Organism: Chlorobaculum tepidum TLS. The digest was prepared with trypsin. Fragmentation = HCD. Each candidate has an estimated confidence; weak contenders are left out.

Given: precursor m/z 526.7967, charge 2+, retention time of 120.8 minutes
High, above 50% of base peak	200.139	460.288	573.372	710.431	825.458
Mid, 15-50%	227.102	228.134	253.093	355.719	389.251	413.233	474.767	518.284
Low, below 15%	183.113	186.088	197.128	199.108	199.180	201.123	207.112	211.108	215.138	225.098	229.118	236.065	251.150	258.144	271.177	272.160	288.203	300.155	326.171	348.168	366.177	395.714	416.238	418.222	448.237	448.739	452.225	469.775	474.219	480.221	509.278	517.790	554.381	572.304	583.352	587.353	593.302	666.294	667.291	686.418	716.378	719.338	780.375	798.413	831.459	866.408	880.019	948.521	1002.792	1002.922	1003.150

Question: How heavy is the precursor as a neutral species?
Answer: 1051.579 Da. Working: subtract the proton mass 1.00728 from the m/z, then multiply by 2.

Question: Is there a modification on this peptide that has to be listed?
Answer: No.

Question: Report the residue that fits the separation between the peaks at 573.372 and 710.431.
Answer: The separation is 137.059, consistent with histidine (H) at residue mass 137.059.

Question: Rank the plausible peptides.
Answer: NIDHIATLR
Conf.: firm
Not ruled out: nothing close

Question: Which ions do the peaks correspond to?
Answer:
mz,ion
197.128,internal TL-H2O
200.139,a(2)
201.123,internal ID-CO
211.108,b(2)-NH3
215.138,internal TL
225.098,internal DH-CO
228.134,b(2)
229.118,internal ID
251.150,internal HI
253.093,internal DH
271.177,y(2)-NH3
288.203,y(2)
355.719,y(6)++
366.177,internal IDH
389.251,y(3)
413.233,y(7)++
452.225,a(4)
460.288,y(4)
469.775,y(8)++
480.221,b(4)
517.790,precursor-H2O++
518.284,precursor-NH3++
573.372,y(5)
593.302,b(5)
710.431,y(6)
825.458,y(7)